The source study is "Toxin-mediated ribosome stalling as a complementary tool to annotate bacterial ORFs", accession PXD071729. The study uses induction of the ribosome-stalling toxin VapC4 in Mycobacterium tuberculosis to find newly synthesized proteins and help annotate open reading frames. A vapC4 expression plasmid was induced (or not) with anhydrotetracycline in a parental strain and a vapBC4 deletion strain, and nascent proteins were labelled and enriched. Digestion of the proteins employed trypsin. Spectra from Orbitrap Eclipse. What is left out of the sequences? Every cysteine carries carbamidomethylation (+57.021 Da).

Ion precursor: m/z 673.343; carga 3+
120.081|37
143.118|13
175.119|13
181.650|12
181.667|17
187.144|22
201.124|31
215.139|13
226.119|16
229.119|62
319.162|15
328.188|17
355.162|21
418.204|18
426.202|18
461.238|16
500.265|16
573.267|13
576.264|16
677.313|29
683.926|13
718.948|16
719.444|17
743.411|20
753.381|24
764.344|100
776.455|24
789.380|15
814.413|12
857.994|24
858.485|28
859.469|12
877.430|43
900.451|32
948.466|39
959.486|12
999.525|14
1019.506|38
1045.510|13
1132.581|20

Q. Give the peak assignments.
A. 319.16 [y3], 461.24 [y5], 576.26 [y6], 677.31 [y7], 764.34 [y8], 877.43 [y9], 948.47 [y10], 1019.51 [y11], 229.12 [b2], 328.19 [b3], 753.38 [b7], 900.45 [b8], 999.53 [b9], 201.12 [a2], 226.12 [int(PQ)], 355.16 [int(PQE)], 426.20 [int(PQEA)], 573.27 [int(PQEAF)], 120.08 [F immonium]

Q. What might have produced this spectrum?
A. VEVPQEAFVAALSTDAAGDK
Assignment confidence: confident

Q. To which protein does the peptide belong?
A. Elongation factor 4 (lepA, P9WK97), residues 631 to 650.

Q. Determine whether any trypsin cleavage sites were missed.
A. Missed cleavages: none.